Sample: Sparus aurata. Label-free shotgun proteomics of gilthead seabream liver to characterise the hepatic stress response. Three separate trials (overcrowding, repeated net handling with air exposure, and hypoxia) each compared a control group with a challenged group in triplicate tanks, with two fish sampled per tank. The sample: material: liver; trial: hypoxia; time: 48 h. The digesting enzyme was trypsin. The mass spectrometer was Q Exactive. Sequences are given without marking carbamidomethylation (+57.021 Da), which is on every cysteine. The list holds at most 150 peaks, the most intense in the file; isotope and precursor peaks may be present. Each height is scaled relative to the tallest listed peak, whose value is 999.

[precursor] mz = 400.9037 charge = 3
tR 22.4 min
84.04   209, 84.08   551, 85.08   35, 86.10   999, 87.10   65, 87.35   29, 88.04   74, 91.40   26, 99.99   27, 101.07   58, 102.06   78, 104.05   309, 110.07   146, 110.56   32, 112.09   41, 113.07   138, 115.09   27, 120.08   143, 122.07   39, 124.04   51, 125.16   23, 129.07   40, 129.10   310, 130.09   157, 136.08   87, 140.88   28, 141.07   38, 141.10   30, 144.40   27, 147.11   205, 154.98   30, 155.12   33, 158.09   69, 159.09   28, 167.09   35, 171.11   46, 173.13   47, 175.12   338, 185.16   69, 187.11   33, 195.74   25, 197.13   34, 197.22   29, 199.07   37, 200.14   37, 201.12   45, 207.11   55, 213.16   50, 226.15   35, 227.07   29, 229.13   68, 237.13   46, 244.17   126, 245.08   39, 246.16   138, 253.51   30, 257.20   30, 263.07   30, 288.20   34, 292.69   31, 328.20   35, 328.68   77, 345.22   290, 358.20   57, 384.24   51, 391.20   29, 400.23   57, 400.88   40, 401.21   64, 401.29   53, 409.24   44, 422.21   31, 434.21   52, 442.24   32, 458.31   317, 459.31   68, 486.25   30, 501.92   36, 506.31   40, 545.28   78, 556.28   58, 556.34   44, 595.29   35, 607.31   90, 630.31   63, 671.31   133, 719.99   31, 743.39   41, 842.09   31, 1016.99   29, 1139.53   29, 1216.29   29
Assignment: KKEDEILVAR, probability 99%
PTMs: none; Formula: C52H93N15O17; Precursor mass error: +1.6 ppm; Intensity explained: 50%; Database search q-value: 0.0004; Protein match: Chromobox homolog 5 (HP1 alpha homolog, Drosophila) (CBX5, A0A671X7B4); Position in protein: 119-128; Organism: Sparus aurata; Precursor neutral mass: 1199.689 Da; Residues the ladder does not order: E3-E5
Labelled peaks: imm(E-H2O) = 84.04; imm(K-NH3) = 84.08; imm(K-NH3) M+1 = 85.08; imm(L/I) = 86.10; imm(L/I) M+1 = 87.10; imm(D) = 88.04; imm(E) = 102.06; imm(R-NH3) = 112.09; b2++ = 129.10; y1-NH3 = 158.09; y1 = 175.12; y2-NH3 = 229.13; y2 = 246.16; b2 = 257.20; y3-NH3 = 328.20; y3 = 345.22; y9+++ = 358.20; y4 = 458.31; y4 M+1 = 459.31; b5 = 630.31; b6 = 743.39